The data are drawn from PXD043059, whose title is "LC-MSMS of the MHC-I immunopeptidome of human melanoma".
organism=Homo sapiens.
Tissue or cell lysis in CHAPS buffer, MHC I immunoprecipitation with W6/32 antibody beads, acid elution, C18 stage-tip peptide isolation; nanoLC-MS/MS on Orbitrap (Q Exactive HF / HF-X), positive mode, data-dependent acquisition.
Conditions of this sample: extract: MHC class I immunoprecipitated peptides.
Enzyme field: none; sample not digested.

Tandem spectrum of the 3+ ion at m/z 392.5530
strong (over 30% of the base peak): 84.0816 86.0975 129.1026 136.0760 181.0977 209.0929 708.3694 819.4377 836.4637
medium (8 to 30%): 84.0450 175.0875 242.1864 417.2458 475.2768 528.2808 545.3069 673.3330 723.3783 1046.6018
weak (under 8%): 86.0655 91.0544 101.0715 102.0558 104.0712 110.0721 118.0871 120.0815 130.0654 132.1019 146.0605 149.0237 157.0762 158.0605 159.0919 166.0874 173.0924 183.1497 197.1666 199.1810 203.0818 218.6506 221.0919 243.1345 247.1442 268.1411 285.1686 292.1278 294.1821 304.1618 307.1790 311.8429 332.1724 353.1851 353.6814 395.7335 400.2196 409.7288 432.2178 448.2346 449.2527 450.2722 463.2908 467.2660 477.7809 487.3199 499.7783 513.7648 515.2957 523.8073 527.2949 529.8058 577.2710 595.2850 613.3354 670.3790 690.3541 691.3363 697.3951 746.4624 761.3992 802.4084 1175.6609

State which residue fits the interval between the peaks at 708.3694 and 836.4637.
Observed difference: 128.0943. Matching residue: lysine (K). Residue mass: 128.0950.

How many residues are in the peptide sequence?
Its length is 9 residues.

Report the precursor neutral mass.
A neutral mass of 1174.637 Da follows from (m/z − 1.00728) × 3.

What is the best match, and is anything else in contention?
EPIKYQREL
Estimated confidence: near certain, 99%

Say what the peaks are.
132.1019 y(1) | 417.2458 y(3) | 545.3069 y(4) | 708.3694 y(5) | 836.4637 y(6) | 475.2768 y(7)++ | 1046.6018 y(8) | 523.8073 y(8)++ | 243.1345 y(2)-H2O | 400.2196 y(3)-NH3 | 527.2949 y(4)-H2O | 528.2808 y(4)-NH3 | 690.3541 y(5)-H2O | 691.3363 y(5)-NH3 | 819.4377 y(6)-NH3 | 409.7288 y(6)-H2O++ | 515.2957 y(8)-NH3++ | 209.0929 b(2)-H2O | 450.2722 b(4)-H2O | 613.3354 b(5)-H2O | 449.2527 b(7)-H2O++ | 102.0558 a(1) | 242.1864 int(IK) | 285.1686 int(QR) | 292.1278 int(YQ) | 448.2346 int(YQR) | 577.2710 int(YQRE) | 84.0450 immonium E-H2O | 84.0816 immonium K-NH3 | 86.0975 immonium L/I | 101.0715 immonium Q | 136.0760 immonium Y

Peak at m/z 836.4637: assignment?
The ion at m/z 836.4637 is y(6), corresponding to the last 6 residues (KYQREL), charge 1+.

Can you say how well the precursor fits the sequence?
Error in ppm: +2.2 (calculated m/z 392.5522).